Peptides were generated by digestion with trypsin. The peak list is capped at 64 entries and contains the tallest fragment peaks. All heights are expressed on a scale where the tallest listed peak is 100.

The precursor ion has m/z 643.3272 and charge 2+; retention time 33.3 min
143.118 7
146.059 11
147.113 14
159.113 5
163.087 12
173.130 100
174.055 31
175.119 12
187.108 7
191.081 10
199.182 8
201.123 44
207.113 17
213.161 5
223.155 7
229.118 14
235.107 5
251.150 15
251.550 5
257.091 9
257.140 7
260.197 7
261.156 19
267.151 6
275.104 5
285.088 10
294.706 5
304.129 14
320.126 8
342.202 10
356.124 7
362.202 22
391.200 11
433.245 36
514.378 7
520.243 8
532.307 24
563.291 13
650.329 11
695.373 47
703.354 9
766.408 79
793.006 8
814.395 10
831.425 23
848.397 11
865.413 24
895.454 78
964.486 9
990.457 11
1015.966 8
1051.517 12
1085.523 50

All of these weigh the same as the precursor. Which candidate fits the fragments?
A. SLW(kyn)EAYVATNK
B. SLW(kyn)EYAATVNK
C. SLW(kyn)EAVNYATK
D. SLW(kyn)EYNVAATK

Select A (SLW(kyn)EAYVATNK). Matched b and y ions: 12 for A, 9 for B, 8 for C and 7 for D.

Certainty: 0.90
Peaks accounted for: 147.113 = y1+, 173.130 = a2+, 201.123 = b2+, 207.113 = AY-CO internal, 235.107 = AY internal, 261.156 = y2+, 320.126 = W(kyn)E internal, 362.202 = y3+, 391.200 = b3+, 433.245 = y4+, 520.243 = b4+, 532.307 = y5+, 695.373 = y6+, 766.408 = y7+, 895.454 = y8+, 1085.523 = y9+